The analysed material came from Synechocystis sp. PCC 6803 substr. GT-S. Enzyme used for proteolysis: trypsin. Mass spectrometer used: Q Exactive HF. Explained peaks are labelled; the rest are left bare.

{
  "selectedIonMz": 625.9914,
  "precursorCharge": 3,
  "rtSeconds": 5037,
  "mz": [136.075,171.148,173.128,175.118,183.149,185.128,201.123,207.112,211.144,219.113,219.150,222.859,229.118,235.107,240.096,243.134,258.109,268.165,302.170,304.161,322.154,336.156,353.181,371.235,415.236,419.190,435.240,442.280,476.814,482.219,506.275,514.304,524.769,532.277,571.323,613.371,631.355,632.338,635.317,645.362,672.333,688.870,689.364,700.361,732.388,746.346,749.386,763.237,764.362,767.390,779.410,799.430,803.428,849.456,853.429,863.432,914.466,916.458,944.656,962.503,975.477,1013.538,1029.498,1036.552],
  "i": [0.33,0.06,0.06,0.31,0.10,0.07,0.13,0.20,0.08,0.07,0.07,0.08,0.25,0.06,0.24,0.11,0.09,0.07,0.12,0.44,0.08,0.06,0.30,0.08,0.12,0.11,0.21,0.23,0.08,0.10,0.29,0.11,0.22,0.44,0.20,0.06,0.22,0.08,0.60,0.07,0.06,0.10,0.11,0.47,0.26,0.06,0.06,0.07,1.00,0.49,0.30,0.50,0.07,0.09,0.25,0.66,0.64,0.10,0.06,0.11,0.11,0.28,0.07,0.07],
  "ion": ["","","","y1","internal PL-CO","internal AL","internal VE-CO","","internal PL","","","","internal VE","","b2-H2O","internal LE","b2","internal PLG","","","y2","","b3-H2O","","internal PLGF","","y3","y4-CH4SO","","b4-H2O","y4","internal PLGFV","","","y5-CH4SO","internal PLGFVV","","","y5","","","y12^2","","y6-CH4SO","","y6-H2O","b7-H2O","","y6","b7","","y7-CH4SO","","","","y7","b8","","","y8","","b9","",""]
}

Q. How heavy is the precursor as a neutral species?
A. Applying (m/z − 1.00728) × 3 yields 1874.952 Da.

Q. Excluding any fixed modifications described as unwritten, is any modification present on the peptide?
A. Yes, as follows: oxidation on M15.

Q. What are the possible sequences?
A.
  EQLEPLGFVVEEALM[+15.9949]R, very high, 99%

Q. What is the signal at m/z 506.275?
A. m/z 506.275 = y4; the last 4 residues (ALMR), charge 1+.

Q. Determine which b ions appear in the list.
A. b2, b7, b8 and b9.

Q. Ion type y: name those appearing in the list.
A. y1, y2, y3, y4, y5, y6, y7, y8 and y12.